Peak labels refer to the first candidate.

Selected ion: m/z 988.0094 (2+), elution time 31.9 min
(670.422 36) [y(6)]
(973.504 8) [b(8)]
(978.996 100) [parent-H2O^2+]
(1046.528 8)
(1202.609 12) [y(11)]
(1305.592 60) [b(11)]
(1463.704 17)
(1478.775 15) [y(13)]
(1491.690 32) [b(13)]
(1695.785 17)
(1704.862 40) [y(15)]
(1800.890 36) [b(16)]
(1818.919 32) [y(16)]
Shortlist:
  RNPEYISLGC(+57.02)DSVPVLR (high, 99%)
PTMs: carbamidomethylation on C10 | Monoisotopic mass: 1973.9993 Da | Mass error: +2.5 ppm | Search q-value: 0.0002 | Precursor neutral mass: 1974.004 Da | Residues whose order the peaks leave open: P3-E4, Y5-I6, S7-L8, G9-D11, S12-V13, P14-L16

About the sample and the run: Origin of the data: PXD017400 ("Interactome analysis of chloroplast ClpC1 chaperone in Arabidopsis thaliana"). Sampled organism(s): Arabidopsis thaliana. The sample: material: rosette leaf, StrepTactin affinity eluate. Protease used: trypsin. Spectra were acquired on Q Exactive.